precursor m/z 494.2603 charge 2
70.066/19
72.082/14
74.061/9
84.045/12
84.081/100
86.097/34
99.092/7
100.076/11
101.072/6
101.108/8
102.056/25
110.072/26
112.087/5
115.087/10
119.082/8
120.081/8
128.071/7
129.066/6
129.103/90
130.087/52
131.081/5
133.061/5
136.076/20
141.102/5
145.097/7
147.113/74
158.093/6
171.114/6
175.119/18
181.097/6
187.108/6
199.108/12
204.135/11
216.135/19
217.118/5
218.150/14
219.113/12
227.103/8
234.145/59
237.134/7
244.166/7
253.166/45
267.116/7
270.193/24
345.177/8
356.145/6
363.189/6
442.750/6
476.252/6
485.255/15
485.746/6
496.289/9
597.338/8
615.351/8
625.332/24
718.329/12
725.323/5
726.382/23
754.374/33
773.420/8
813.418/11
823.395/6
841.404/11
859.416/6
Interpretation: LRPEEESK
Conf.: firm
Formula: C41H70N12O16 | Calculated monoisotopic mass: 986.5033 Da | Mass error: +2.8 ppm | Matched intensity: 71% | Backbone bonds with an ion: 5 of 7 | Protein: LDL receptor repeat-containing protein egg-1 (egg-1, Q09967) | Location: 170-177
Fragment assignments:
mz,ion
147.11,y1
234.15,y2
363.19,y3
718.33,y6
270.19,b2
496.29,b4
625.33,b5
754.37,b6
841.40,b7
129.10,y1-H2O
130.09,y1-NH3
216.14,y2-H2O
217.12,y2-NH3
345.18,y3-H2O
253.17,b2-NH3
823.40,b7-H2O
597.34,a5
726.38,a6
485.26,precursor-H2O++
485.75,precursor-NH3++
199.11,int(PE-CO)
227.10,int(PE)
356.15,int(PEE)
70.07,immonium P
84.05,immonium E-H2O
84.08,immonium K-NH3
86.10,immonium L/I
101.11,immonium K
102.06,immonium E
112.09,immonium R-NH3

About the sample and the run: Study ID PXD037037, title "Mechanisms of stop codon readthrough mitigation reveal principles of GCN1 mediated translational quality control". Organisms in this study: Caenorhabditis elegans and Homo sapiens. The protease used was trypsin. Acquisition details: instrument Q Exactive HF, fragmentation HCD.